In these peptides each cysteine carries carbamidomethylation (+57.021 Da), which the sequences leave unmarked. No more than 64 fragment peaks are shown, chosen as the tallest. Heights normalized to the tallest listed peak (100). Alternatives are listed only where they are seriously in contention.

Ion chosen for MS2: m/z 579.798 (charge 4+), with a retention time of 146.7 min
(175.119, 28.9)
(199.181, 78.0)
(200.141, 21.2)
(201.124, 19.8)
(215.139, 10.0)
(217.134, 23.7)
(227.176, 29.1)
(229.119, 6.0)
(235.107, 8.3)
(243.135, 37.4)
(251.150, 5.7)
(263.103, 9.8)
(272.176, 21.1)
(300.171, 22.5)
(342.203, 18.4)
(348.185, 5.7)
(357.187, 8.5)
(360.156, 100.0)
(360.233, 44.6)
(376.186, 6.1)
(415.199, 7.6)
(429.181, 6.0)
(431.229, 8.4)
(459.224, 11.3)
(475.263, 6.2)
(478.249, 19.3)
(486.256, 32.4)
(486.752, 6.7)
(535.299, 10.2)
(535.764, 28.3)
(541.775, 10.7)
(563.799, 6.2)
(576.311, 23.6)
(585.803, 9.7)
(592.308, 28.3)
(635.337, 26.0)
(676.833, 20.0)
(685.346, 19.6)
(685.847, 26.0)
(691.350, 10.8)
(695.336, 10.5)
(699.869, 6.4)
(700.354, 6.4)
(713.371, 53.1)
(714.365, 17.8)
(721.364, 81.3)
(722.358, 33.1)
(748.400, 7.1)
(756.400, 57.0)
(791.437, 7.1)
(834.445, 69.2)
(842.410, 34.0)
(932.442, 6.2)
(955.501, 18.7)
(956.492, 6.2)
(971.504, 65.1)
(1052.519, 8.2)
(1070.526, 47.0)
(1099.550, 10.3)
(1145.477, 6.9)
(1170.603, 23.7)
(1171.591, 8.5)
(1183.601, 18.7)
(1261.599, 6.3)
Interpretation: FDIPFDVIWLDIEHTDGKR 99%
Bonds covered: 12 of 18; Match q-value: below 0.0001; Protein match: Glucosidase II subunit alpha (MEDL_10364, A0A8S3QER1); Location: 390-408; Species: Mytilus edulis; Order taken from the database: F1-D2, P4-I8, G17-K18
Fragment assignments: 360.156 (int PFD); 713.371 (y6); 1070.526 (y9); 360.233 (y3); 842.410 (y7); 175.119 (y1); 592.308 (y10^2); 535.764 (y9^2); 685.847 (y11^2 13C); 576.311 (y5); 676.833 (y11-NH3^2); 685.346 (y11^2); 478.249 (y8^2); 1183.601 (y10); 955.501 (y8); 342.203 (int LDI); 459.224 (int PFDV); 263.103 (b2); 357.187 (y6^2); 235.107 (a2); 1052.519 (y9-H2O); 415.199 (int WLD); 475.263 (y4); 376.186 (b3)

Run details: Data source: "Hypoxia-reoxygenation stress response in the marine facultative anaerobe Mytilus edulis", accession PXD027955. Sample species: Mytilus edulis. The study tests how isolated mitochondria of the blue mussel respond to acute hypoxia-reoxygenation stress (10 min anoxia then 15 min reoxygenation) compared with normoxic controls. Enriched mitochondrial phosphoproteins were analysed by label-free LC-MS/MS in five biological replicates per condition. Experimental condition: material: digestive gland mitochondria; extract: phosphoprotein enrichment; treatment: normoxic control. Protease used: trypsin. The data come from Q Exactive.